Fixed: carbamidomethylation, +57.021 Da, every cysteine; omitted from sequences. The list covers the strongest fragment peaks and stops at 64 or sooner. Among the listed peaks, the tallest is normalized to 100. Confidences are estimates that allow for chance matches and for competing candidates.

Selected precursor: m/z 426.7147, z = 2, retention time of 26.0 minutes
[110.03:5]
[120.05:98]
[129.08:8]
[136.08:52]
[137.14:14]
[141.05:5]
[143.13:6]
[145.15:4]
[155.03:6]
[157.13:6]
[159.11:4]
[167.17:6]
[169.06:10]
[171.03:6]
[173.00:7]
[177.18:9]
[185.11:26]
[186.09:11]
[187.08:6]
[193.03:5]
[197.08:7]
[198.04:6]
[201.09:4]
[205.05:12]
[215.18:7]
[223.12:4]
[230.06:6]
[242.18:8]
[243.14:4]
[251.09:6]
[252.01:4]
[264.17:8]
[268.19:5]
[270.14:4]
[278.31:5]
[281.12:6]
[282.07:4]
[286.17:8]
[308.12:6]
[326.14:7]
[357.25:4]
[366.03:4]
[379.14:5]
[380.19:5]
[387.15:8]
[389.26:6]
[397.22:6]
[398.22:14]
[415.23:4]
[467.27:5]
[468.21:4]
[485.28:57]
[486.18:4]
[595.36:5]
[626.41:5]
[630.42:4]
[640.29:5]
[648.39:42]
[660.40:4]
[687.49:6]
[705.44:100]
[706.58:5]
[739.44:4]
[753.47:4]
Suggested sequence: FGYSVNR(+10), probability 99%
Precursor mass error: -2.0 ppm
Matched intensity: 47%
Cleavages seen: 5 of 6
Fragment assignments: [(136.08, "imm. Y"), (177.18, "a(2)+"), (185.11, "y(1)+"), (205.05, "b(2)+"), (281.12, "y(2)-H2O+"), (380.19, "y(3)-H2O+"), (398.22, "y(3)+"), (467.27, "y(4)-H2O+"), (485.28, "y(4)+"), (486.18, "y(4)+ iso1"), (630.42, "y(5)-H2O+"), (648.39, "y(5)+"), (705.44, "y(6)+"), (706.58, "y(6)+ iso1")]

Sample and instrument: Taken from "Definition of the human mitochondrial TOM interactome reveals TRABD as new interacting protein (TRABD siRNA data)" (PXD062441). In terms of species, the sample is from Homo sapiens. Recorded for this sample: strain: HEK293 Flp-In T-REx; material: whole cell lysate; medium: SILAC DMEM high glucose with 10% dialyzed FBS; time: 72 h after siRNA transfection; silac mix: TRABD siRNA versus non-targeting siRNA. Proteins were subjected to digestion with trypsin. Instrument: Orbitrap Ascend, HCD. MS2 resolution: low (0.5 m/z tolerance).